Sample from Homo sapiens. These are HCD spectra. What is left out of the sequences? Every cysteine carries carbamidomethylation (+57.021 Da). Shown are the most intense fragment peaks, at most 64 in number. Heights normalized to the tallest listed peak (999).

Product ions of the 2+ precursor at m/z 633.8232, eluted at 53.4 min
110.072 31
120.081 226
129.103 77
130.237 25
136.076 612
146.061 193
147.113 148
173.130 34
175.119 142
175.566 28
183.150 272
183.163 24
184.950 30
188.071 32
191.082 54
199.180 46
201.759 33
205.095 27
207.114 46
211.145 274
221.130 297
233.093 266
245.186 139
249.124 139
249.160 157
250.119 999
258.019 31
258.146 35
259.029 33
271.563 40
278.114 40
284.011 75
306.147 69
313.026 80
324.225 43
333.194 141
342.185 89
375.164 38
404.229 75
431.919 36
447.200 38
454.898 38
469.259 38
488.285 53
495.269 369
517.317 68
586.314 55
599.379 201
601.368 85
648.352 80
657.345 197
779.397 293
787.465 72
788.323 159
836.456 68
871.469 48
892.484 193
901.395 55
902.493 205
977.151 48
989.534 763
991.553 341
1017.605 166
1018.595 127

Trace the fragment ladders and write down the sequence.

The precursor m/z of 633.8232 at charge 2+ translates to a neutral mass of 1265.632 Da.

y ladder, read from the C-terminal end, beginning with water plus a proton (19.018):
y1 147.113: +128.095 = K
y2 333.194: +186.081 = W
y3 404.229: +71.035 = A
y4 517.317: +113.088 = L/I
y5 648.352: +131.035 = M
y6 779.397: +131.045 = M
y7 892.484: +113.087 = L/I
y8 989.534: +97.050 = P
Last y ion to MH+: 277.11 = maybe N + Y; order not shown

The b ladder begins at 1.007 (a proton) and is read from the N-terminus:
b2 278.114: +277.107 = maybe N + Y; order not shown
b3 375.164: +97.050 = P

These steps get as far as [277.107 Da]PLMMLAWK, leaving the gaps open. L = Leu or Ile.

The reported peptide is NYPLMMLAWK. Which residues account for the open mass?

Gap 277.107 -> NY (277.106)
Whole peptide: calculated 1265.630 Da, measured 1265.632.

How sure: almost certain, 99%
Peak labels: 147.113 (y1+); 333.194 (y2+); 404.229 (y3+); 517.317 (y4+); 648.352 (y5+); 779.397 (y6+); 892.484 (y7+); 989.534 (y8+); 495.269 (y8++); 278.114 (b2+); 375.164 (b3+); 129.103 (y1-H2O+); 250.119 (a2+); 183.150 (PL-CO internal); 211.145 (PL internal); 342.185 (PLM internal); 586.314 (PLMML internal); 657.345 (PLMMLA internal); 136.076 (immonium Y)